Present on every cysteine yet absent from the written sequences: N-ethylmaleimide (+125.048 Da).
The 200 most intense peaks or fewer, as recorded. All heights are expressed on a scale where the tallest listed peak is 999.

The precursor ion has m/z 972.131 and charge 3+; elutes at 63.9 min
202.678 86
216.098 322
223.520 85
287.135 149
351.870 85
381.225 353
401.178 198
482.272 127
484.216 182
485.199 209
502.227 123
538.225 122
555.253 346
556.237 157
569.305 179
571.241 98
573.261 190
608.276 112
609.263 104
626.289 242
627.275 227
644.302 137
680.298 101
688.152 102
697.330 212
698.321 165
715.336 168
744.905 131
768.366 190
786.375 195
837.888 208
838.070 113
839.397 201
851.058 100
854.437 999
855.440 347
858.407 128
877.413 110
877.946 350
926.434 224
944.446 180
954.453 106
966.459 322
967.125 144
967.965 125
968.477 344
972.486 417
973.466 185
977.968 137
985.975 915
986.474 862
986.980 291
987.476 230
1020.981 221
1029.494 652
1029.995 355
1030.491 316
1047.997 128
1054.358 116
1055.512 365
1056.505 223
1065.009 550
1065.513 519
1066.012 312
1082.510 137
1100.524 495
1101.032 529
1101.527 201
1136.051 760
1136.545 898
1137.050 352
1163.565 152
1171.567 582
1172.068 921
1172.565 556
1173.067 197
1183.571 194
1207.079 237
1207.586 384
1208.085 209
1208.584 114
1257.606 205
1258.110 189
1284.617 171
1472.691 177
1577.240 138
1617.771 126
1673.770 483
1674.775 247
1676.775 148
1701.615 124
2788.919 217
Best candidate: TGGANTAAAAASPTVGGSTSTQSNPSTSTPHK
P(correct): 99%
Lower-ranked matches: none
PTMs: none; Bond coverage: 20 of 31; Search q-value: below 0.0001; Protein match: Nucleosome-remodeling factor subunit NURF301 (E(bx), Q9W0T1); Neutral mass: 2913.371 Da; Order not fixed by the main ion series: T1-G3, P13-V15, G16-S18, T19-S20, P25-T27, P30-K32
Fragment annotation:
y8+	854.437
y25++ isotope	1172.068
y20++	985.975
y24++ isotope	1136.545
y20++ isotope	986.474
y24++	1136.051
y21++	1029.494
y25++	1171.567
y25++ 2nd isotope	1172.565
y22++	1065.009
y23++ isotope	1101.032
y22++ isotope	1065.513
y23++	1100.524
y17+	1673.770
y26++ isotope	1207.586
y10+	1055.512
y21++ isotope	1029.995
y3+	381.225
y24++ 2nd isotope	1137.050
y8+ isotope	855.440
b7-H2O+	555.253
y9+	968.477
prec-NH3+++	966.459
b3+	216.098
y21++ 2nd isotope	1030.491
y22++ 2nd isotope	1066.012
y20++ 2nd isotope	986.980
y17+ isotope	1674.775
b8-H2O+	626.289
y26++	1207.079
y20++ 3rd isotope	987.476
b8-NH3+	627.275
b12-H2O+	926.434
y21-NH3++	1020.981
b9-H2O+	697.330
y26++ 2nd isotope	1208.085
b6-NH3+	485.199
y27++	1257.606
b11-H2O+	839.397
y23++ 2nd isotope	1101.527
b5+	401.178
y25++ 3rd isotope	1173.067
b10+	786.375
y11+	1183.571
b7+	573.261
b10-H2O+	768.366
y27++ isotope	1258.110
b6-H2O+	484.216
b12+	944.446
y5+	569.305
y14+	1472.691
y12+	1284.617
b9+	715.336
b7-NH3+	556.237
b4+	287.135
b8+	644.302
y4+	482.272
b6+	502.227
y26++ 3rd isotope	1208.584

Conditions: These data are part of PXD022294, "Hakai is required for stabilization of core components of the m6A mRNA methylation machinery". In terms of species, the sample is from Drosophila melanogaster. Recorded for this sample: strain: S2R+; material: cells; genotype: control knockdown (lacZ dsRNA). Proteins were digested with trypsin. Which instrument and fragmentation? Q Exactive Plus and HCD.